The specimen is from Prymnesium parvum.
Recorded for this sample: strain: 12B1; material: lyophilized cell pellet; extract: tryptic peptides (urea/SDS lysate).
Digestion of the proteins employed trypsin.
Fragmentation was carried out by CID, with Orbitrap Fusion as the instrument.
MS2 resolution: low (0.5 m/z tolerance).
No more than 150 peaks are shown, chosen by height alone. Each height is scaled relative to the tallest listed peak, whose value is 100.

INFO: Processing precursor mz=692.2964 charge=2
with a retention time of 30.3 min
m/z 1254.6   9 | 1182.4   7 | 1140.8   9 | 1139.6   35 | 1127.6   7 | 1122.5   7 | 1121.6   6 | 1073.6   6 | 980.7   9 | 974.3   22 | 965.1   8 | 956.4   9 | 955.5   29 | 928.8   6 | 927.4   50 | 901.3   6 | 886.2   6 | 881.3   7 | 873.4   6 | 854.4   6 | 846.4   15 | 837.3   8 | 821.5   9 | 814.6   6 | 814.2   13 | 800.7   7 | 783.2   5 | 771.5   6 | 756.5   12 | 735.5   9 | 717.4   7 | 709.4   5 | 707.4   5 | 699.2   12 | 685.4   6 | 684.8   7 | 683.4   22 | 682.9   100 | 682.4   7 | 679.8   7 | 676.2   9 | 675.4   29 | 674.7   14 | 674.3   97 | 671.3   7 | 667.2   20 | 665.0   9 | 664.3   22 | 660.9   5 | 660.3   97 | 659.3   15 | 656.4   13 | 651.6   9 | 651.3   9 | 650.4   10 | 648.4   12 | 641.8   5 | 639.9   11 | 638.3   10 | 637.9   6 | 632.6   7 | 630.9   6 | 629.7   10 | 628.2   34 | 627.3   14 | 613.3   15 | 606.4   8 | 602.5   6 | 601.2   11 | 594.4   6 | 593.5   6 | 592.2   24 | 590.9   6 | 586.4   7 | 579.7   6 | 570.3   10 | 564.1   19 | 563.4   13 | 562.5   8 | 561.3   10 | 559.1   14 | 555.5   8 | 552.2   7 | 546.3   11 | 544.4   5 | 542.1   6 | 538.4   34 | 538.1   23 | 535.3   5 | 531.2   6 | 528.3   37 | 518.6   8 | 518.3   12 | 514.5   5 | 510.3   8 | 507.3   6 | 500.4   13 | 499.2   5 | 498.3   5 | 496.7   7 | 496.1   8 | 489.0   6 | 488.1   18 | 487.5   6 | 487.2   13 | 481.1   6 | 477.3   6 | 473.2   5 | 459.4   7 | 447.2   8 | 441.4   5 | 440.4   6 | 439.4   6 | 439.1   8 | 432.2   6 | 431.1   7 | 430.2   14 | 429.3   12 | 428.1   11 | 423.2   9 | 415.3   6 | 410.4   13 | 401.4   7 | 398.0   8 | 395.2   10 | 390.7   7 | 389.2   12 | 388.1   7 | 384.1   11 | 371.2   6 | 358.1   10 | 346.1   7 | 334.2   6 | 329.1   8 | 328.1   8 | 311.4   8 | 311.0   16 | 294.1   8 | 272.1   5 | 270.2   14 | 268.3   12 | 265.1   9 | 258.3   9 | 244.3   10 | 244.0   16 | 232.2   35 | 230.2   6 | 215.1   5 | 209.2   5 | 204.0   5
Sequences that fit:
* M(ox)YVHEEM(ox)IDGK	probable
Modified residues: oxidation on M1 and oxidation on M7 | Monoisotopic mass: 1382.5846 Da | Cleavages seen: 4 of 10 | Protein: Glycerol-3-phosphate dehydrogenase [NAD(+)] (AB1Y20_005393, A0AB34J407) | Precursor neutral mass: 1382.578 Da | Stretches of unproven order: M1-Y2, E5-D9, G10-K11
Ion assignments: y2 204.0; b2 311.0; y9-18^2+ 528.3; precursor-18^2+ 682.9; y7 837.3; y8 974.3; y9 1073.6